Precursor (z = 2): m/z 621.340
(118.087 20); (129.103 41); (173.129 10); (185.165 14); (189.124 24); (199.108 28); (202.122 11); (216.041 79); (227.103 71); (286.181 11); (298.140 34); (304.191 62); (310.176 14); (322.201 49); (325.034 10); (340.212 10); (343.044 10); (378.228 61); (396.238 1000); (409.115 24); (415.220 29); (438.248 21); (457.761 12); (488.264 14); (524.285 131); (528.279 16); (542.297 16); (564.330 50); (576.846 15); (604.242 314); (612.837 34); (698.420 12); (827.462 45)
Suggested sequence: VTVKGNVEPEAV, favoured
Interpreted peaks:
y_1 118.09
a_2 173.13
y_2 189.12
y_4 415.22
b_7 698.42
b_8 827.46

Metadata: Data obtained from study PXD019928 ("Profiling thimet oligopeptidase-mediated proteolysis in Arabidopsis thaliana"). The sample material stems from Arabidopsis thaliana. Sample conditions: strain: Col-0; material: leaf (rosette); genotype: wild type; time: 6 weeks; extract: TCA/acetone extract, SCX peptide enrichment. The sample was digested using trypsin. Source instrument: Q Exactive HF-X.